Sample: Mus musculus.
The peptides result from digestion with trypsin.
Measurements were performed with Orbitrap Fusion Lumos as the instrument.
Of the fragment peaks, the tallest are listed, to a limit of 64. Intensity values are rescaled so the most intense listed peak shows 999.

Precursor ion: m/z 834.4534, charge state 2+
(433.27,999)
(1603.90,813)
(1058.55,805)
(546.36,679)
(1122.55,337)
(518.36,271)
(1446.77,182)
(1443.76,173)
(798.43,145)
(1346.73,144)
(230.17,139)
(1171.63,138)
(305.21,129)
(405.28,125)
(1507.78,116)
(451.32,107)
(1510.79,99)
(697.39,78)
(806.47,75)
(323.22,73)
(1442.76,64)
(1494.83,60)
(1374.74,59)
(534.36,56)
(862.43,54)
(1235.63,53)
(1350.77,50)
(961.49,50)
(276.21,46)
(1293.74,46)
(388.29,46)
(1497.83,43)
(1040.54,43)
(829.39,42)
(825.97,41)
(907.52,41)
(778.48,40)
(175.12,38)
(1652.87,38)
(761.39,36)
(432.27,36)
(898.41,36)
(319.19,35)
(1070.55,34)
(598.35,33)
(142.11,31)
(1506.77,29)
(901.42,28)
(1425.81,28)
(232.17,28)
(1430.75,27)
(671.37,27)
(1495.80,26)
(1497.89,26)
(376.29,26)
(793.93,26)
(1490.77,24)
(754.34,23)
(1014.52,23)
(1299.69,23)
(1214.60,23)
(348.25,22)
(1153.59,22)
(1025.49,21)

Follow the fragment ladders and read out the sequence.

Charge 2+ and m/z 834.4534 put the neutral mass of the precursor at 1666.892 Da.

y series | from C-terminus | start H2O + H+ (19.018):
y1 451.32: +432.30 = K(+304.21)
y2 598.35: +147.03 = M(+15.99)
y3 761.39: +163.04 = M(+31.99)
y4 862.43: +101.04 = T
y5 1025.49: +163.06 = Y
y6 1122.55: +97.06 = P
y7 1235.63: +113.08 = L/I
The whole peptide (MH+) lies 432.27 above the last y ion, matching Q with the terminal +304.21

From the N-terminus, the b series, with one proton (1.007) as its origin:
b1 433.27: +432.26 = Q with the terminal +304.21
b2 546.36: +113.09 = L/I
b4 806.47: +260.11 = a gap (could be L/I + M(+15.99), or P + Y, in either order)
b5 907.52: +101.05 = T
b6 1070.55: +163.03 = M(+31.99)
Spacing between the final b ion and MH+ minus water: 579.34 = a gap (could be K(+304.21) + M(+15.99), in either order)

matched_peptide = (tmtpro)-QIPYTM(diox)M(ox)K(tmtpro); calculated_mass = 1666.892 Da. The steps do not tell L from I, so the letters chosen there are not shown by the ladders.

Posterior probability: 90%
Peak annotations:
b_1+ 433.27
y_6-CH4SO+ 1058.55
b_2+ 546.36
y_6+ 1122.55
a_2+ 518.36
y_4-CH4SO+ 798.43
y_7-CH4SO+ 1171.63
whole tag 305.21
a_1+ 405.28
y_1+ 451.32
y_3-CH4SO+ 697.39
b_4+ 806.47
y_2-CH4SO+ 534.36
y_4+ 862.43
y_7+ 1235.63
y_5-CH4SO+ 961.49
b_5+ 907.52
a_4+ 778.48
y_3+ 761.39
b_6+ 1070.55
y_2+ 598.35
b_7-CH4SO+ 1153.59
y_5+ 1025.49